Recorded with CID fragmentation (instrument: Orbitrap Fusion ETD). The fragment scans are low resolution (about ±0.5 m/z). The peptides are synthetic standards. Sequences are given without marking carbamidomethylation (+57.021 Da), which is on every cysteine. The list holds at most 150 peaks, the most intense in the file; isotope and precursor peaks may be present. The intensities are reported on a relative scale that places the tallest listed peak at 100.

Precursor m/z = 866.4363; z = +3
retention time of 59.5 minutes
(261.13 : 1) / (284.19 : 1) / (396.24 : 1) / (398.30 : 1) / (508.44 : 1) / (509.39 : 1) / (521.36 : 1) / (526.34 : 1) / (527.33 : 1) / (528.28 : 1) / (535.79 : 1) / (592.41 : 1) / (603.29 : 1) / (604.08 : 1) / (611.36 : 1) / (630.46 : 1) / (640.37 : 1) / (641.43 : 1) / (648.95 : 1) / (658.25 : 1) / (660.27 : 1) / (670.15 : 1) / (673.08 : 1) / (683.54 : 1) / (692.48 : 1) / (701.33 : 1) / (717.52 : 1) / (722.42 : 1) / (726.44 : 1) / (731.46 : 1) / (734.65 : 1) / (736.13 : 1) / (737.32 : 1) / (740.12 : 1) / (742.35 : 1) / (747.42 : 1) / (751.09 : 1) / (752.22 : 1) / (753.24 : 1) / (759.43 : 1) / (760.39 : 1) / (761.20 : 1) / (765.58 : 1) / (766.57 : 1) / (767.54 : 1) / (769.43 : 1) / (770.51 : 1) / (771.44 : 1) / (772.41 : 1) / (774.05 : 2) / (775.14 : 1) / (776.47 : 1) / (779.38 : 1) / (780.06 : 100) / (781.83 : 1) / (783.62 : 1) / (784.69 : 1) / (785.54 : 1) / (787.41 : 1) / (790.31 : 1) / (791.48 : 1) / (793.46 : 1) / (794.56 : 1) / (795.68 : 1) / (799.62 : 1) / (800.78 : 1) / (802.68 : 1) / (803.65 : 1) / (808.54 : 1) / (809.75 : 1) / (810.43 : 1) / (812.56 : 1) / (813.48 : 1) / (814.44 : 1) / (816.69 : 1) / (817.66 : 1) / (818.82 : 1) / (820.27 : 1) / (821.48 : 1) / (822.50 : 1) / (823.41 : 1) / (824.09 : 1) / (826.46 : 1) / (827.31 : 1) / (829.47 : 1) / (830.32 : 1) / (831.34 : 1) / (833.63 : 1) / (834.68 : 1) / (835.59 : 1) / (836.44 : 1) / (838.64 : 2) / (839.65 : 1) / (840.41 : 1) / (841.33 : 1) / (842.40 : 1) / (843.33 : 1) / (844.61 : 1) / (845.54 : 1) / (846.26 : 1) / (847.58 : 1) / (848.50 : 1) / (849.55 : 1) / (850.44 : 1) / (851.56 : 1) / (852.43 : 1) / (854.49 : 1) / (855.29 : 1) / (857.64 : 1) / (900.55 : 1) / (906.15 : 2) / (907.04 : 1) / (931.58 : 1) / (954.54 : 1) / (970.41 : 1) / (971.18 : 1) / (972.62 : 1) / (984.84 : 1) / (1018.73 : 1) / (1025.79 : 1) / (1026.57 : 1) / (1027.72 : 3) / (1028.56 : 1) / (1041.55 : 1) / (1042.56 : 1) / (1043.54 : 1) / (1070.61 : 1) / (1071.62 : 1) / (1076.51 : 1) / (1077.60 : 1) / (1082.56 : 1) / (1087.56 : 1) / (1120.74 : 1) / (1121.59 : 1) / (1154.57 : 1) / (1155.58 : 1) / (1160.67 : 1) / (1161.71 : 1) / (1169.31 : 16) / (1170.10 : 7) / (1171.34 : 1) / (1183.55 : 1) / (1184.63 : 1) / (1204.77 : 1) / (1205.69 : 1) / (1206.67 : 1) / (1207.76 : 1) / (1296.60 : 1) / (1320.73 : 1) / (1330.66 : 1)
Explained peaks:
| m/z | ion |
|---|---|
| 1027.72 | y18^2 |
| 1169.31 | y20^2 |
| 780.06 | y20^3 |
Candidate sequences:
#1 FLPWNEIETEAILSIDDDAHLR: low, 60%
#2 something unlisted: low, 40%
Precursor neutral mass: 2596.287 Da